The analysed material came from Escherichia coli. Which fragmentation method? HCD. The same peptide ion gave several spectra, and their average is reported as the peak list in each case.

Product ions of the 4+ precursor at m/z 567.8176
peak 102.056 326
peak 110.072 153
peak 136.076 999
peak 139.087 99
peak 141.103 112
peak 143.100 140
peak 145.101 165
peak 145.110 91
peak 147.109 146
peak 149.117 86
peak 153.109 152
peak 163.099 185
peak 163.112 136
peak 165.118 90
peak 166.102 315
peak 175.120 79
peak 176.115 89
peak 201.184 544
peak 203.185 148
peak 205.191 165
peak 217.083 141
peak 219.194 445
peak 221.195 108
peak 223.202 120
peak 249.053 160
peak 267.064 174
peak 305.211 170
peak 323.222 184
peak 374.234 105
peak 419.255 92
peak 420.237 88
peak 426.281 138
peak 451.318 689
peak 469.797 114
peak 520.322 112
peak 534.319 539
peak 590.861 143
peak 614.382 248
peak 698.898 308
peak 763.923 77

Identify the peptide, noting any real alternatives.
[iTRAQ8plex]-NK[iTRAQ8plex]SEITDEEYK[iTRAQ8plex]
Match confidence: firm, 99%
Not ruled out: none

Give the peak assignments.
102.056 is imm. E; 136.076 is imm. Y; 305.211 is whole tag; 419.255 is b(1); 426.281 is b(2)++; 451.318 is y(1); 469.797 is b(3)++; 534.319 is b(4)++; 590.861 is b(5)++; 614.382 is y(2); 698.898 is b(7)++

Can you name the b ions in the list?
b1, b2, b3, b4, b5 and b7.

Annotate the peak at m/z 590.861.
The annotation at m/z 590.861 is b(5)++, which stands for the first 5 residues (NKSEI), charge 2+.

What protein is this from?
Chaperone protein HtpG (htpG, P0A6Z3), residues 237 to 247.

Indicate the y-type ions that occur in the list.
y1 and y2.